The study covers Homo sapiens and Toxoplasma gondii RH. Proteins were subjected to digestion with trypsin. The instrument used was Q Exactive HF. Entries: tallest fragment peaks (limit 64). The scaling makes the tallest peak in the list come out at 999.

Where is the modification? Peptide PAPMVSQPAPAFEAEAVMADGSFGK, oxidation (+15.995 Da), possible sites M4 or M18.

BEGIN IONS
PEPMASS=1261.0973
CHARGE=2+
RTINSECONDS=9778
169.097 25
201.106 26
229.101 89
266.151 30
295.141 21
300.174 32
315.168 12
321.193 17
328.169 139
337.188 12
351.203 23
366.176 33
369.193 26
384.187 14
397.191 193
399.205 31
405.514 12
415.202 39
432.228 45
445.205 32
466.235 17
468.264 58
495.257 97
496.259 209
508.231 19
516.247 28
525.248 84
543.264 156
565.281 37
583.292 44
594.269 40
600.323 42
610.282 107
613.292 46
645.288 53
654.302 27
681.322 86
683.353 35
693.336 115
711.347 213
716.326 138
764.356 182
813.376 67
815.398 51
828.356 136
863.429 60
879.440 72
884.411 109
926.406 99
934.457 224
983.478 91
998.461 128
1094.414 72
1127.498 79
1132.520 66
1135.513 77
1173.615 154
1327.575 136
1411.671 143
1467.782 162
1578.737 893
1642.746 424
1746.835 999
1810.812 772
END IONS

Modification site M18, peptide PAPMVSQPAPAFEAEAVM(ox)ADGSFGK. What is seen for b7 at 711.347, y16 at 1642.746 and y18 at 1810.812 fits M18 and does not fit M4.

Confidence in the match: secure
What each peak is: b2 = 169.097, int(PM-CO) = 201.106, int(PM) = 229.101, b3 = 266.151, int(VSQ) = 315.168, int(PMV) = 328.169, int(PAPA) = 337.188, y3 = 351.203, a4 = 369.193, int(SQPA) = 384.187, b4 = 397.191, int(APMV) = 399.205, int(PMVS) = 415.202, int(PAFE) = 445.205, a5 = 468.264, y5 = 495.257, b5 = 496.259, int(PAFEA) = 516.247, int(PMVSQ) = 543.264, b6-H2O = 565.281, b6 = 583.292, y6 = 610.282, int(PAFEAE) = 645.288, y7 = 681.322, a7 = 683.353, b7-H2O = 693.336, b7 = 711.347, y8-CH4SO = 764.356, y8 = 828.356, y9-CH4SO = 863.429, b9 = 879.440, y10-CH4SO = 934.457, y10 = 998.461, y11 = 1127.498, y13 = 1327.575, y16-CH4SO = 1578.737, y16 = 1642.746, y18-CH4SO = 1746.835, y18 = 1810.812